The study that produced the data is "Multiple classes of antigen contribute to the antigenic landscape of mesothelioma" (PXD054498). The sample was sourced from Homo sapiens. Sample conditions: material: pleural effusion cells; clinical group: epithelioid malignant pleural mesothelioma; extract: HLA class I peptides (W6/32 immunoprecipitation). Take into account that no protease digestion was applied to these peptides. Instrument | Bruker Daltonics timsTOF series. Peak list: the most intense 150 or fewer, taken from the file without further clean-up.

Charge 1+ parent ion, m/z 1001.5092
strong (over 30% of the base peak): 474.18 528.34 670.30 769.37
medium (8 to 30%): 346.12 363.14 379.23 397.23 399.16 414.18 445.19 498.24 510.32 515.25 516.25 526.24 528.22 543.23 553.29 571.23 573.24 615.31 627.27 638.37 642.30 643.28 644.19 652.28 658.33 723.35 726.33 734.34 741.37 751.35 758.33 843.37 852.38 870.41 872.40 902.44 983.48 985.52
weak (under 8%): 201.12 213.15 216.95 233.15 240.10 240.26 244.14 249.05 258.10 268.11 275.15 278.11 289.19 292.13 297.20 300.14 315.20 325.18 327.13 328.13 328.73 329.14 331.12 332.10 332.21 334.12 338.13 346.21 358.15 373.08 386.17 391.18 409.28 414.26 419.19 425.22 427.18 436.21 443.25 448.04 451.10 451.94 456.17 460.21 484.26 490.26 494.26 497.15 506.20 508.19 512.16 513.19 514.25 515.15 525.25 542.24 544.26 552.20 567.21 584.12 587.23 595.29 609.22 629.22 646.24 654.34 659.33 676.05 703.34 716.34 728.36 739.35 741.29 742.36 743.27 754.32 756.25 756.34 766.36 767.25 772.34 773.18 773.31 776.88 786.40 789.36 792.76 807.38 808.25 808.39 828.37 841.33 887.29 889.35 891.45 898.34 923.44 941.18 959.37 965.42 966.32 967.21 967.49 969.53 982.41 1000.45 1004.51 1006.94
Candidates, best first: {"SEEQPVVTL": "high, 99%"}
Chemical formula: C43H72N10O17
Theoretical neutral mass: 1000.5077 Da
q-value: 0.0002
Residues whose order the peaks leave open: S1-E3
Fragment assignments:
y2: 233.15
int QPV: 325.18
y3: 332.21
b3: 346.12
int PVVT: 397.23
b4-H2O: 456.17
b4: 474.18
y5-H2O: 510.32
y5: 528.34
a5: 543.23
b5: 571.23
y6-H2O: 638.37
a6: 642.30
b6-H2O: 652.28
b6: 670.30
a7: 741.37
b7-H2O: 751.35
b7: 769.37
b8-H2O: 852.38
b8: 870.41
prec-H2O: 983.48